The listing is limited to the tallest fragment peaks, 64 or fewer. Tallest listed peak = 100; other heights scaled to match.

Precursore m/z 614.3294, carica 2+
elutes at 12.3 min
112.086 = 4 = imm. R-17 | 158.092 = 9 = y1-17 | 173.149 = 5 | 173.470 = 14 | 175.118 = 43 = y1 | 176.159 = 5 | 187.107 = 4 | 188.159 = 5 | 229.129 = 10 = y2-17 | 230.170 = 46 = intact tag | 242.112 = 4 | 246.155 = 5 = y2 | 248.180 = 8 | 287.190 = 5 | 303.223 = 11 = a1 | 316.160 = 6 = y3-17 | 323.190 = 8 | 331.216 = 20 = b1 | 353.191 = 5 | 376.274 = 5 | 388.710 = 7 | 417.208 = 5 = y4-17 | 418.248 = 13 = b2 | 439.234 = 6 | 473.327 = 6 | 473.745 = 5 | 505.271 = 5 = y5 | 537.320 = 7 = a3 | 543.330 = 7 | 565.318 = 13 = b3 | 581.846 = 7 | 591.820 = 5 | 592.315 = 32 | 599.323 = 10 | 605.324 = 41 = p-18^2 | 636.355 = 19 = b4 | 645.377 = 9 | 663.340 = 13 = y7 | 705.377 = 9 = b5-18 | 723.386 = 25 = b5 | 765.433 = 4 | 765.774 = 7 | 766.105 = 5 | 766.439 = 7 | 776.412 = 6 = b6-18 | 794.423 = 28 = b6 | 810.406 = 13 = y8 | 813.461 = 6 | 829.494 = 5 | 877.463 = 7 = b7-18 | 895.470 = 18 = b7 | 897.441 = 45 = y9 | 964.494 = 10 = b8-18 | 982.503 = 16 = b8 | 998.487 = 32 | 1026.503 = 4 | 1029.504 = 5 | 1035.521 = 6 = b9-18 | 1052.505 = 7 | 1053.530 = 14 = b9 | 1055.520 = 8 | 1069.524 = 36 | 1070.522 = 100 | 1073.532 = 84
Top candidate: (+229.16)-TSFASATSAR
Confidence: secure, 99%
Alternatives: nothing close
Bond coverage: 9 of 9
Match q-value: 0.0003
Taxon: Chaetomium thermophilum
Neutral mass: 1226.644 Da

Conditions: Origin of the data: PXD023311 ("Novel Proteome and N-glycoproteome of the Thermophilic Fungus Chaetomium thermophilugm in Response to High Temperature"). The biological source of the sample is Thermochaetoides thermophila. Proteolysis: trypsin. MS instrument: Q Exactive Plus | fragmentation: HCD.